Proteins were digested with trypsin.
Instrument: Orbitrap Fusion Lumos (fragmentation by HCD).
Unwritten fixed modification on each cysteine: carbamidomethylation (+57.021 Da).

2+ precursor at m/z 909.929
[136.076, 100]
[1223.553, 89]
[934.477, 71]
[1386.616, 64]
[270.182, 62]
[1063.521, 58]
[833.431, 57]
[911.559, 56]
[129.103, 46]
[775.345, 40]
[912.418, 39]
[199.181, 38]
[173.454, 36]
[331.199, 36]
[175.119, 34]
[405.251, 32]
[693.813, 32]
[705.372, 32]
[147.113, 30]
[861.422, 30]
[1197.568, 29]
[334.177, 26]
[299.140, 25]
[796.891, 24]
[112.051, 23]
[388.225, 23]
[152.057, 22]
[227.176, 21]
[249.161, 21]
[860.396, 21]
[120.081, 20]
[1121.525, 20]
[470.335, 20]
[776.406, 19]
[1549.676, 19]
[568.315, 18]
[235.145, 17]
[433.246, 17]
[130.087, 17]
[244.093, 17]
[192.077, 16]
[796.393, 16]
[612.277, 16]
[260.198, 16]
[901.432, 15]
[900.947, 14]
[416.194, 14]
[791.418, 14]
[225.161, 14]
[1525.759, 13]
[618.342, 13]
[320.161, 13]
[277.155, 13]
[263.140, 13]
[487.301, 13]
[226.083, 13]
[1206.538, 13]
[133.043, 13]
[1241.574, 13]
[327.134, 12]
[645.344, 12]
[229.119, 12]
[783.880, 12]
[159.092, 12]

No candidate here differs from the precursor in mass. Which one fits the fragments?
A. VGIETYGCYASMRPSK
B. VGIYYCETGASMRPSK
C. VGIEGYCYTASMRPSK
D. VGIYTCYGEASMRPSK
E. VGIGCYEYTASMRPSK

Choose B, VGIYYCETGASMRPSK.

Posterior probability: 0.99
Marked peaks: 129.103 a2; 130.087 y1-17; 133.043 imm(C(cam)); 136.076 imm(Y); 147.113 y1; 249.161 internal-IY-28; 270.182 b3; 277.155 internal-IY; 299.140 internal-YY-28; 327.134 internal-YY; 331.199 y3; 334.177 internal-GIY; 405.251 a4; 433.246 b4; 487.301 y4; 612.277 y11^2; 618.342 y5; 693.813 y12^2; 705.372 y6; 775.345 y13^2; 776.406 y7; 833.431 y8; 860.396 y15^2; 934.477 y9; 1063.521 y10; 1206.538 y11-17; 1223.553 y11; 1386.616 y12; 1549.676 y13